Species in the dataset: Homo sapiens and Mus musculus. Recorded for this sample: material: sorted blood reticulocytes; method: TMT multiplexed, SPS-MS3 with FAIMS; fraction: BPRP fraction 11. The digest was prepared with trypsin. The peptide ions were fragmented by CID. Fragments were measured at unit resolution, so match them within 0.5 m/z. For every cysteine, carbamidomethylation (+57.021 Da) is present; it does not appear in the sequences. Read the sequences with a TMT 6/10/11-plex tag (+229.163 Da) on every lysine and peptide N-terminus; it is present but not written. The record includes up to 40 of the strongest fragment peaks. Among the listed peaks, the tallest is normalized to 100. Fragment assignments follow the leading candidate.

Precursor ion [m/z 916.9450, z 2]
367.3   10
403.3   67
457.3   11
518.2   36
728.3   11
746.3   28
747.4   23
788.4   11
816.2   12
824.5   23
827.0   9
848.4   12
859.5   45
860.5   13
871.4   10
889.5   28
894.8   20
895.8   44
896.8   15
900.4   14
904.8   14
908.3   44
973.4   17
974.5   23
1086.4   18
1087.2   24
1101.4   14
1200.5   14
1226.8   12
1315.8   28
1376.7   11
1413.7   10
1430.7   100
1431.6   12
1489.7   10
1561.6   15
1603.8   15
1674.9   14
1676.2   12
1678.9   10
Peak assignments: b10 (1430.7), y3 (403.3), b5 (859.5), parent-H2O^2 (908.3), y4 (518.2), b9 (1315.8), b4 (746.3), y8 (974.5), b7 (1086.4), b6 (973.4), b11 (1561.6), b8 (1200.5), b10 isotope (1431.6), y11 (1376.7), b4-H2O (728.3), b2 (457.3), y12 (1489.7), b10-NH3 (1413.7)
Leading candidate: NLCEININDDMPR
Estimated confidence: confident
Calculated mass: 1831.8760 Da | Precursor mass error: -0.3 ppm | Bonds covered: 10 of 12 | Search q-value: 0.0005 | Protein: WD repeat-containing protein 91 (Wdr91, Q7TMQ7) | Position in protein: 486-498 | Stretches of unproven order: C3-E4, P12-R13